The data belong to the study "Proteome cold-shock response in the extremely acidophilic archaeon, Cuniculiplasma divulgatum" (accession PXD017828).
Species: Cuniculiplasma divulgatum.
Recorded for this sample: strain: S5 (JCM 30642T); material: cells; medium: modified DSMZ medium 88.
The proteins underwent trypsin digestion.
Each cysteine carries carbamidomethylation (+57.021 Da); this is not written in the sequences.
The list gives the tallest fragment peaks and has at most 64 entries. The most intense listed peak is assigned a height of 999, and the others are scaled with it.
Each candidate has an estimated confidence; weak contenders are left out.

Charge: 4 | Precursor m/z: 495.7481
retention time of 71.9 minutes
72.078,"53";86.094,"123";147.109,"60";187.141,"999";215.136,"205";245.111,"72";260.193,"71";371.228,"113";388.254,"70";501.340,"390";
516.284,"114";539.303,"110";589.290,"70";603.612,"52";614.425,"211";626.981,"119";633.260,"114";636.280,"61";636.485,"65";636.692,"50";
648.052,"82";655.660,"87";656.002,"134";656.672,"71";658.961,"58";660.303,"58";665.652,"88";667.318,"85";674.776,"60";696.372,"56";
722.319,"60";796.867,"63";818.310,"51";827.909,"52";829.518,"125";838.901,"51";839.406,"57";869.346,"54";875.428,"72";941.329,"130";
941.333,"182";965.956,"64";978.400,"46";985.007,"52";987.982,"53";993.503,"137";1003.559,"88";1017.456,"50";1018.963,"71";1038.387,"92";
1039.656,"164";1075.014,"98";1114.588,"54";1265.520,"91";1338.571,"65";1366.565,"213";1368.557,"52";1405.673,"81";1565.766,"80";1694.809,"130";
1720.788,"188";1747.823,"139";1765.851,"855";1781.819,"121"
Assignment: TLAENAGMDPINTLIQLK with a calcium ion in place of two protons (+37.947 Da) (unlocalised) (90%)
Protein: Thermosome subunit alpha (CPM_1359, A0A1N5VEY8) | Location: 447-464
Fragment assignments: 260.193 (y2 +LK) | 388.254 (y3 +Q) | 501.340 (y4 +I) | 614.425 (y5 +L) | 829.518 (y7 +NT) | 1039.656 (y9 +PI) | 1565.766 (y14) | 1694.809 (y15 +E) | 1765.851 (y16 +A) | 215.136 (b2 +TL) | 941.333 (b9) | 1038.387 (b10 +P) | 1265.520 (b12 +IN) | 1366.565 (b13 +T) | 1720.788 (b16 +LIQ) | 371.228 (y3-NH3) | 838.901 (y15-H2O++) | 839.406 (y15-NH3++) | 1747.823 (y16-H2O) | 187.141 (a2) | 1338.571 (a13) | 86.094 (imm L/I)